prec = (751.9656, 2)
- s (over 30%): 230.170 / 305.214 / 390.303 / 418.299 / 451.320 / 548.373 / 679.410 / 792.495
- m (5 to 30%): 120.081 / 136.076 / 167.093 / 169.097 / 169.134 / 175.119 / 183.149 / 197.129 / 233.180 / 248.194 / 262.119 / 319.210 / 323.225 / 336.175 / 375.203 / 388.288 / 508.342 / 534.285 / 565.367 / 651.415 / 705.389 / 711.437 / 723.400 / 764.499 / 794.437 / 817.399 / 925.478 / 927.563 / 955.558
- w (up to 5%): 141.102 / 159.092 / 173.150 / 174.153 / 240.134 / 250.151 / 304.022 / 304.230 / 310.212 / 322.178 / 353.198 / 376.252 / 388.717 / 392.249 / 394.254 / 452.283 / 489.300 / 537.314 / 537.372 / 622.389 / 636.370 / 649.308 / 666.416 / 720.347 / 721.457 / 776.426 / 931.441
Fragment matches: 120.08 (F immonium) | 136.08 (Y immonium) | 262.12 (internal FN) | 305.21 (whole tag) | 375.20 (internal FNL) | 390.30 (a1) | 418.30 (b1) | 451.32 (y1) | 537.37 (a2) | 548.37 (y2) | 565.37 (b2) | 651.42 (a3) | 679.41 (b3) | 711.44 (y3) | 764.50 (a4) | 792.50 (b4) | 927.56 (a5) | 955.56 (b5)
Match: [+304.2071]-IFNLYPK[+304.2071], probability 99%
Mods: a TMTpro tag on the N-terminus and a TMTpro tag on K7
Molecular formula: C61[13C]14H117N11[15N]4O16
Intensity explained: 63%
Cleavages seen: 6 of 6
Protein match: Dihydropyrimidinase (Dpys, Q63150)
Neutral mass: 1501.917 Da
Order not fixed by the main ion series: none

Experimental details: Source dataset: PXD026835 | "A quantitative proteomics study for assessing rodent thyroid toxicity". Taxonomy: Rattus norvegicus. Conditions of this sample: strain: Wistar (RjHan:WI), male; material: liver; fraction: 1. Digestion of the proteins employed trypsin. MS instrument: Q Exactive HF | fragmentation: HCD.